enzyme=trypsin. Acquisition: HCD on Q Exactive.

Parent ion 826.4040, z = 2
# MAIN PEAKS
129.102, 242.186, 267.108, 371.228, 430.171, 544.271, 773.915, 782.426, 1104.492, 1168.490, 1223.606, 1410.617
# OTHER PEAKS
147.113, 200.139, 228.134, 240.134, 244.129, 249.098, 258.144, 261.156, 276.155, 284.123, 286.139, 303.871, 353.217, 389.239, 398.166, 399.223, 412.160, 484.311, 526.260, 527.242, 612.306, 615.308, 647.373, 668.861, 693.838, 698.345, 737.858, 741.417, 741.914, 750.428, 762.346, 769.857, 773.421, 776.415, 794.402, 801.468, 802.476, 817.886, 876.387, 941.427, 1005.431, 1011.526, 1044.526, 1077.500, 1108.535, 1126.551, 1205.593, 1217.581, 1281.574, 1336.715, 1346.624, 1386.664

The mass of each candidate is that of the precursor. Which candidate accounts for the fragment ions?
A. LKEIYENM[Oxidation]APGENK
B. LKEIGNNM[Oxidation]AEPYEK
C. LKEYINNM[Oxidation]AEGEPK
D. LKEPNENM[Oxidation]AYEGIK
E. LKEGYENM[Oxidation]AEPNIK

LKEIYENM[Oxidation]APGENK, labeled A.

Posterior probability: 0.99
Fragment ions: 129.102 [y1-H2O]; 147.113 [y1]; 240.134 [internal KE-H2O]; 242.186 [b2]; 244.129 [y2-NH3]; 258.144 [internal KE]; 261.156 [y2]; 284.123 [internal PGE]; 353.217 [b3-H2O]; 371.228 [b3]; 398.166 [internal PGEN]; 430.171 [internal NM[Oxidation]AP]; 484.311 [b4]; 526.260 [y5-H2O]; 527.242 [y5-NH3]; 544.271 [y5]; 615.308 [y6]; 647.373 [b5]; 698.345 [y7-CH4SO]; 737.858 [y13-CH4SO^2]; 762.346 [y7]; 769.857 [y13^2]; 776.415 [b6]; 794.402 [prec-CH4SO^2]; 817.886 [prec-NH3^2]; 876.387 [y8]; 941.427 [y9-CH4SO]; 1005.431 [y9]; 1104.492 [y10-CH4SO]; 1108.535 [b9]; 1168.490 [y10]; 1205.593 [b10]; 1217.581 [y11-CH4SO]; 1281.574 [y11]; 1346.624 [y12-CH4SO]; 1410.617 [y12]